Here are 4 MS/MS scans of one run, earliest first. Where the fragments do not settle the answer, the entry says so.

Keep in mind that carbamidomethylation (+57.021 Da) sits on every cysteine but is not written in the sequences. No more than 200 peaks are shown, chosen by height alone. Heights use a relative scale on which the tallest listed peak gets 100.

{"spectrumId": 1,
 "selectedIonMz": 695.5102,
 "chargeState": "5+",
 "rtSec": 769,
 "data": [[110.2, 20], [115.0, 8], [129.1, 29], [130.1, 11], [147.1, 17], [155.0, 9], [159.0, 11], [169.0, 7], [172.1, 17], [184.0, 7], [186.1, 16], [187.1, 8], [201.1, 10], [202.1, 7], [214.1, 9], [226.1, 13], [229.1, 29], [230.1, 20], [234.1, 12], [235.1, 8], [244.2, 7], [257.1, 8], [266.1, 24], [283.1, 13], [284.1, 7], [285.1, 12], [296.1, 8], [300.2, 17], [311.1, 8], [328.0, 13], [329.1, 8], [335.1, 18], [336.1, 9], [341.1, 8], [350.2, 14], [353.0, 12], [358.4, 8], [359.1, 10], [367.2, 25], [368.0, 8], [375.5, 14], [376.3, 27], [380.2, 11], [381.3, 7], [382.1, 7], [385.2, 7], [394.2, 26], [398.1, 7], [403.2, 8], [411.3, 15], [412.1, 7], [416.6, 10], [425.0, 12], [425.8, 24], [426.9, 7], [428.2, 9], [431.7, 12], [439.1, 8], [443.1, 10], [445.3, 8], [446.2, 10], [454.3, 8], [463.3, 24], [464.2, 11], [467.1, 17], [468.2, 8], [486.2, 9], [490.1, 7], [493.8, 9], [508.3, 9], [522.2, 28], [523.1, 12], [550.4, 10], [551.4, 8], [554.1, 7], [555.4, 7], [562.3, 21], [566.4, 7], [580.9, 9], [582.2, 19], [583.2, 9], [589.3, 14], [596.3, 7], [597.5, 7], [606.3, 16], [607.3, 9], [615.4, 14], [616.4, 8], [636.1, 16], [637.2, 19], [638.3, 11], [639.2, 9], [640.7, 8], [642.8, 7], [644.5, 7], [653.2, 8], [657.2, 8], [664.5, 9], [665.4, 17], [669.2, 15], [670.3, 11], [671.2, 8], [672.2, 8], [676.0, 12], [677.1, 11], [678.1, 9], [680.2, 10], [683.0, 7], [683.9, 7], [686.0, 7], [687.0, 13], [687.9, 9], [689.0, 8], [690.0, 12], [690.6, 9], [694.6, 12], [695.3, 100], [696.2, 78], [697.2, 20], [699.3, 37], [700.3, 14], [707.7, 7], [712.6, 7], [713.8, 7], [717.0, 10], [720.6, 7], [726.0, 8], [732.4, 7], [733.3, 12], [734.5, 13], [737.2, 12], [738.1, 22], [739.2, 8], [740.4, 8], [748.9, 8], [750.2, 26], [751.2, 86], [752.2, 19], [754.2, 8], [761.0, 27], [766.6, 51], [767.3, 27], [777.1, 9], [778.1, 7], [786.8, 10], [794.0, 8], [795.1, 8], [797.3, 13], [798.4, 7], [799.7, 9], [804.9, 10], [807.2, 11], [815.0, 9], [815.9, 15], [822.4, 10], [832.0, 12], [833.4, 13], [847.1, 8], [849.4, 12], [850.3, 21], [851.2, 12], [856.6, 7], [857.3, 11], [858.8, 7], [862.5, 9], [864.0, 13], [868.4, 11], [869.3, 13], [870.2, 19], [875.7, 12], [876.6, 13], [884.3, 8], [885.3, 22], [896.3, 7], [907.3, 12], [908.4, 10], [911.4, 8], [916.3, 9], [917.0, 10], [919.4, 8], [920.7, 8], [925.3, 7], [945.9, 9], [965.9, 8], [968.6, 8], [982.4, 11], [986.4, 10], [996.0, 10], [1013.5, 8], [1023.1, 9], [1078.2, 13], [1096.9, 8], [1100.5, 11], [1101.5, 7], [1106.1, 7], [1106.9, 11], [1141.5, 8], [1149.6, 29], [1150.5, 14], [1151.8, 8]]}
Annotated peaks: 147.1 = y1+ +K, 234.1 = y2+ +S, 335.1 = y3+ +T, 562.3 = y5+ +VQ, 699.3 = y6+ +H, 885.3 = y7+ +W, 986.4 = y8+ +T, 1100.5 = y9+ +N, 766.6 = y22+++, 266.1 = b2+ +HQ, 394.2 = b3+ +Q, 522.2 = b4+ +Q, 637.2 = b5+ +N(+0.98), 751.2 = b6+ +N, 376.3 = b6++, 850.3 = b7+ +V, 129.1 = y1-H2O+, 822.4 = b17++ or a7+, 159.0 = immonium W, 523.1 = b4+ M+1, 700.3 = y6+ M+1, 752.2 = b6+ M+1, 851.2 = b7+ M+1, 1101.5 = y9+ M+1
First choice: HQQQN(+0.98)NVGGNVSGGAGHSNGNNDENTWHVQTSK
ID confidence: tentative
Other candidates: HQQQNN(+0.98)VGGNVSGGAGHSNGNNDENTWHVQTSK (tentative); HQQQ(+0.98)NNVGGNVSGGAGHSNGNNDENTWHVQTSK (doubtful)
Precursor neutral mass: 3472.515 Da

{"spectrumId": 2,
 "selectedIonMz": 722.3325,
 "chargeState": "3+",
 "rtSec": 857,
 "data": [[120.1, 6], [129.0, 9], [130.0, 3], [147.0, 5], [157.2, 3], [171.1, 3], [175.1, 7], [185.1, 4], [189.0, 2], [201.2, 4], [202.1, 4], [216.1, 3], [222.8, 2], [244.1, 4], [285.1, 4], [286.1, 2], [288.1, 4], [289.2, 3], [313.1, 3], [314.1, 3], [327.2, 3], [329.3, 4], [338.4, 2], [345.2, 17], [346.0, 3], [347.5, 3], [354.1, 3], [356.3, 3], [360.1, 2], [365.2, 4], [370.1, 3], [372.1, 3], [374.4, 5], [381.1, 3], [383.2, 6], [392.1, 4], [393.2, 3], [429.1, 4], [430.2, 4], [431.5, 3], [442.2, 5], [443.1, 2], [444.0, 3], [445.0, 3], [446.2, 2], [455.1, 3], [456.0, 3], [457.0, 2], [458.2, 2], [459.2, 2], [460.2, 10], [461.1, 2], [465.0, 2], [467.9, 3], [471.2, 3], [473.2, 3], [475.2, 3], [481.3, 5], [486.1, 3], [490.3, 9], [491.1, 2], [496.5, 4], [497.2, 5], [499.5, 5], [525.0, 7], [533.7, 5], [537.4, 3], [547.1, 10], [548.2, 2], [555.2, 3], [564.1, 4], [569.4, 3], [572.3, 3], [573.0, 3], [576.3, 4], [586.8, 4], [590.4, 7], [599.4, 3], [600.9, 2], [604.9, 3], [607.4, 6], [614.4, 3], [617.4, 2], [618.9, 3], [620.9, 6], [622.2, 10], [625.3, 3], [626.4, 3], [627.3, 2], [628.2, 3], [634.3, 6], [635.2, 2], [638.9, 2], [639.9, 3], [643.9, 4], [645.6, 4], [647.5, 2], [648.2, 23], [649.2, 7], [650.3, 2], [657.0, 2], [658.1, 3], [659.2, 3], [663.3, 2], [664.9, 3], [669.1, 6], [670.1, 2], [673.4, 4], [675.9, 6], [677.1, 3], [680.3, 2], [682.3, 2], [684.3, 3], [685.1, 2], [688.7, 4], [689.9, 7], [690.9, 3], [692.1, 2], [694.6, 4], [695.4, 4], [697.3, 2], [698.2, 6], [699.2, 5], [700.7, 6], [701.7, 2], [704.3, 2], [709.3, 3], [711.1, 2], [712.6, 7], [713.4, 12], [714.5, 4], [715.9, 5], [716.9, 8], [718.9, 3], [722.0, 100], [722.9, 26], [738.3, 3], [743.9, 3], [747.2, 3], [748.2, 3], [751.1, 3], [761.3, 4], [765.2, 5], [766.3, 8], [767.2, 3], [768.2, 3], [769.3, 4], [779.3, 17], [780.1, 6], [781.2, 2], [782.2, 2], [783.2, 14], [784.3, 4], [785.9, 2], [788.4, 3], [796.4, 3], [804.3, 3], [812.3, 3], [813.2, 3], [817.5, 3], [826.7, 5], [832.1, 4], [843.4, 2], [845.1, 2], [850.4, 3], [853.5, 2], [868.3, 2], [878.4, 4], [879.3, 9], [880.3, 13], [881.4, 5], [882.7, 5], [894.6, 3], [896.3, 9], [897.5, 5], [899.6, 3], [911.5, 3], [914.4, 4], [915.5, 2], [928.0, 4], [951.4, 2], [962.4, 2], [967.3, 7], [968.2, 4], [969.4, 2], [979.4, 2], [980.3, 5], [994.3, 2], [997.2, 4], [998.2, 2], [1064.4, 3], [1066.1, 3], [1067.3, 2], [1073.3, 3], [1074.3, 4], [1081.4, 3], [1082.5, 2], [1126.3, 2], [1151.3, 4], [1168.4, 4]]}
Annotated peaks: 175.1 = y1+ +R, 288.1 = y2+ +L, 345.2 = y3+ +G, 460.2 = y4+ +N(+0.98), 547.1 = y5+ +S, 648.2 = y6+ +T, 779.3 = y7+ +M, 880.3 = y8+ +T, 967.3 = y9+ +S, 1081.4 = y10+ +N, 1168.4 = y11+ +S, 783.2 = b8+, 896.3 = b9+ +I, 853.5 = b17++, 766.3 = b8-NH3+, 879.3 = b9-NH3+, 490.3 = b10-H2O++, 461.1 = y4+ M+1, 548.2 = y5+ M+1, 649.2 = y6+ M+1, 767.2 = b8-NH3+ M+1, 780.1 = y7+ M+1, 784.3 = b8+ M+1, 881.4 = y8+ M+1, 897.5 = b9+ M+1, 968.2 = y9+ M+1, 1082.5 = y10+ M+1
First choice: QGSHNSTAITSNSTMTSN(+0.98)GLR
ID confidence: confident
Calculated monoisotopic mass: 2163.9815 Da | Precursor neutral mass: 2163.976 Da | Stretches of unproven order: Q1-A8

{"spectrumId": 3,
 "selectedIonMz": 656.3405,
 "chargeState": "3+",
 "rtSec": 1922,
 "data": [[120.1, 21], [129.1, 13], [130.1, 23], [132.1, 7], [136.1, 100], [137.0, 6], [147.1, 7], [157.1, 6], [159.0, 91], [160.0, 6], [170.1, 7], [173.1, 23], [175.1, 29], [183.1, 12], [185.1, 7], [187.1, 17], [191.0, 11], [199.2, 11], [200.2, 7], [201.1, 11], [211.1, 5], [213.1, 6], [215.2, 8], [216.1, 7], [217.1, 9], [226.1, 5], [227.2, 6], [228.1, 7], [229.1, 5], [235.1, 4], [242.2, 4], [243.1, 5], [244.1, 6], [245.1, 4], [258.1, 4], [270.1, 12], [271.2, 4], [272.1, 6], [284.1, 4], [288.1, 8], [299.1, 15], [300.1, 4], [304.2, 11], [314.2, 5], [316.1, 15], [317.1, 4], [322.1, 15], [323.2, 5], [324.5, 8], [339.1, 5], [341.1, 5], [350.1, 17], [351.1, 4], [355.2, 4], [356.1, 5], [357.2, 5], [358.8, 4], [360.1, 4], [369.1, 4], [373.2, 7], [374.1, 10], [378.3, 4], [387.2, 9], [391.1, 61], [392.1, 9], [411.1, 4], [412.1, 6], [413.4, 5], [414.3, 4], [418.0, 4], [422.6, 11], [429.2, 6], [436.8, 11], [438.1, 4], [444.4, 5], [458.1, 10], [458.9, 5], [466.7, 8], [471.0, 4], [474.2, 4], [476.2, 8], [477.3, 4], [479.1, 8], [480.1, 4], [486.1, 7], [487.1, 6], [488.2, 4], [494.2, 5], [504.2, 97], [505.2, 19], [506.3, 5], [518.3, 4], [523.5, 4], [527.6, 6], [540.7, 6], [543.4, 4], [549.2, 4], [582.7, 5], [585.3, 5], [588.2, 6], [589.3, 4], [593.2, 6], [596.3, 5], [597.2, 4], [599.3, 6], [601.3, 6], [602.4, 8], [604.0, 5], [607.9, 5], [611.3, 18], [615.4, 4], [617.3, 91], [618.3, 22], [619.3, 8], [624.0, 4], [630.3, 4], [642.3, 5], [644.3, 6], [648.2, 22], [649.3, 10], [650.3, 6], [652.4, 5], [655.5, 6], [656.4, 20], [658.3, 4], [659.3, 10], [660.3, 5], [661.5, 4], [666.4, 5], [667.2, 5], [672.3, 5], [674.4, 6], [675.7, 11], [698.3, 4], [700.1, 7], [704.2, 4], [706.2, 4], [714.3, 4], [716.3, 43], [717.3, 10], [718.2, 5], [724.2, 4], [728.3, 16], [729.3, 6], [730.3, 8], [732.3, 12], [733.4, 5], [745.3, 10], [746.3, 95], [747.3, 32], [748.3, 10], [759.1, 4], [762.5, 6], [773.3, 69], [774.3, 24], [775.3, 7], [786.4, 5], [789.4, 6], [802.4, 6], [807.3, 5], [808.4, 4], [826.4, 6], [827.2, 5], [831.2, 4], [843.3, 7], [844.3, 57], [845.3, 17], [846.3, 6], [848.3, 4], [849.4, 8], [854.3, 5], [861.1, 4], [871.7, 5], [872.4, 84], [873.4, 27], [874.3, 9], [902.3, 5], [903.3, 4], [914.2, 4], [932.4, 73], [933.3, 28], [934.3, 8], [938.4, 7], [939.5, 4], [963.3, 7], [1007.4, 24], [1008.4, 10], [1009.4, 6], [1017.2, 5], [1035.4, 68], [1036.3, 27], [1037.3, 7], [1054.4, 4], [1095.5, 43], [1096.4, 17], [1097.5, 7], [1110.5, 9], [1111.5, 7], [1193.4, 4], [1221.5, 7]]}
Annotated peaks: 175.1 = y1+ +R, 304.2 = y2+ +E, 391.1 = y3+ +S, 617.3 = y5+ +LL, 746.3 = y6+ +E, 932.4 = y7+ +W, 1095.5 = y8+ +Y, 270.1 = b2+ +RL, 357.2 = b3+ +S, 601.3 = b5+ +FP, 716.3 = b6+ +N(+0.98), 773.3 = b7+ +G, 387.2 = b7++, 872.4 = b8+ +V, 436.8 = b8++, 1035.4 = b9+ +Y, 1221.5 = b10+ +W, 611.3 = b10++, 675.7 = b11++ +E, 728.3 = y6-H2O+, 129.1 = a1+, 476.2 = a4+, 745.3 = a7+, 374.1 = y3-NH3+ or y6++, 504.2 = y4+ or b4+, 732.3 = y12++ or b12++, 120.1 = immonium F, 136.1 = immonium Y, 159.0 = immonium W, 392.1 = y3+ M+1, 618.3 = y5+ M+1, 717.3 = b6+ M+1, 747.3 = y6+ M+1, 774.3 = b7+ M+1, 873.4 = b8+ M+1, 933.3 = y7+ M+1, 1036.3 = b9+ M+1, 1096.4 = y8+ M+1
First choice: RLSFPN(+0.98)GVYWELLSER
ID confidence: fairly confident
Calculated monoisotopic mass: 1965.9949 Da | Precursor neutral mass: 1966.000 Da | Stretches of unproven order: R1-L2, F4-P5

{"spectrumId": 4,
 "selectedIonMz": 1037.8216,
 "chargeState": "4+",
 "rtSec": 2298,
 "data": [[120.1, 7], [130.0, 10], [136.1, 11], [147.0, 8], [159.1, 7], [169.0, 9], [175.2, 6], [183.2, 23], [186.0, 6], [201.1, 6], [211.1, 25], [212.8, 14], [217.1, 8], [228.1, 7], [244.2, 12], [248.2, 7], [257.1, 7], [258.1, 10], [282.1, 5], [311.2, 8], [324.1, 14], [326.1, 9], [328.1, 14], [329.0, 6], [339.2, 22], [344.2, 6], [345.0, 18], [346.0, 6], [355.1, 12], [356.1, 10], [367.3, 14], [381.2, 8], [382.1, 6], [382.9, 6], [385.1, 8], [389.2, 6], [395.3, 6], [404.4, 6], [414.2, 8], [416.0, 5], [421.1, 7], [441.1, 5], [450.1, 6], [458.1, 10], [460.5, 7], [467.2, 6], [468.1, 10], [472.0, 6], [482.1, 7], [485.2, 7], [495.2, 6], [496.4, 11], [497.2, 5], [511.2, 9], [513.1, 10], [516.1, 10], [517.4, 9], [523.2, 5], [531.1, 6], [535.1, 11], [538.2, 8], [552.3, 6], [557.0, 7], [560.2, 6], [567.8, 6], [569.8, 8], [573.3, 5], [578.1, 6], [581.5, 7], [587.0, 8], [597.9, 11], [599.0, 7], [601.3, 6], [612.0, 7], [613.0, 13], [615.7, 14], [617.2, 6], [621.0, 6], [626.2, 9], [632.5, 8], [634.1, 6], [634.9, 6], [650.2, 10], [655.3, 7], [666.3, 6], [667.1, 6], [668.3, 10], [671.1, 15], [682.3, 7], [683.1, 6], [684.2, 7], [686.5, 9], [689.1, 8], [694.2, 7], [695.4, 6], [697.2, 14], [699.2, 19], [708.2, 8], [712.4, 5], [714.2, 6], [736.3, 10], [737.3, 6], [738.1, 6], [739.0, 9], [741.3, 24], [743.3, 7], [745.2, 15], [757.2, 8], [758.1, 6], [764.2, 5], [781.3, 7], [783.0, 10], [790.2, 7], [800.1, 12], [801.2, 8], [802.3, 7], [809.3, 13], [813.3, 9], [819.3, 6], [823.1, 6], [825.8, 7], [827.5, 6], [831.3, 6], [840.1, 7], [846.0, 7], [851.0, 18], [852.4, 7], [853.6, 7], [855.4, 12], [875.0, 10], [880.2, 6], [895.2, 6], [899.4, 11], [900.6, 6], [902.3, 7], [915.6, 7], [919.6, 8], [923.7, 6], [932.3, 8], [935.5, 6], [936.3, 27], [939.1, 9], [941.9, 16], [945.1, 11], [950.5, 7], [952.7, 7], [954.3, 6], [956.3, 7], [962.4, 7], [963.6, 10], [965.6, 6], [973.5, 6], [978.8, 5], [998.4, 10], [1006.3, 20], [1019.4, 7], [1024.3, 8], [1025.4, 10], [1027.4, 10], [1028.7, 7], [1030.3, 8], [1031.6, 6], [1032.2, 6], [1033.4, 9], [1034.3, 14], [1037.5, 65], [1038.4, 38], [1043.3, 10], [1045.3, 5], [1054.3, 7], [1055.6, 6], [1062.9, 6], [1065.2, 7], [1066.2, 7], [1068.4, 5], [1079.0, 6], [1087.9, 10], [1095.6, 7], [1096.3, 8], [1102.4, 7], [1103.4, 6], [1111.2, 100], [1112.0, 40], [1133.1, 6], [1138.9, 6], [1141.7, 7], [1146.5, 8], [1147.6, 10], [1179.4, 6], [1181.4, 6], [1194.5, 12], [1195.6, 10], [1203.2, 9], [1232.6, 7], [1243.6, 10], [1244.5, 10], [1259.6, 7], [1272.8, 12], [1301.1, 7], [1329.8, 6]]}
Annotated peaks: 699.2 = y6+, 899.4 = y8+ +VT, 998.4 = y9+ +V, 1111.2 = y21++, 1272.8 = y24++ +PLI, 211.1 = b2+ +IP, 535.1 = b6+, 936.3 = b10+, 1033.4 = b11+ +P, 1146.5 = b12+ +L, 1259.6 = b13+ +I, 900.6 = y8+ M+1
First choice: IPPVGAVSSQPLIQTDPLIPIGAPVMANADWVVTPADLKR selected as M+1
ID confidence: fairly confident
Calculated monoisotopic mass: 4146.2551 Da | Precursor neutral mass: 4147.257 Da (M+1 peak) | Stretches of unproven order: I1-P2, P3-A6, V7-Q10, Q14-D16, P17-I19, P20-W31, V33-T34, P35-R40

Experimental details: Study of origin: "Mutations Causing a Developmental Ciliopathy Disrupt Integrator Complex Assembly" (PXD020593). Species in the dataset: Drosophila melanogaster and Homo sapiens. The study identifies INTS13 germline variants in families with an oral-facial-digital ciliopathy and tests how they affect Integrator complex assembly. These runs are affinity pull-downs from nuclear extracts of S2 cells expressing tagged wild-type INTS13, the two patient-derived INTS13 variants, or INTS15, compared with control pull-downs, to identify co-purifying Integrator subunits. Sample conditions: strain: S2. Digestion of the proteins employed trypsin. Recorded on Orbitrap Fusion. Fragment m/z values are accurate only to about 0.5.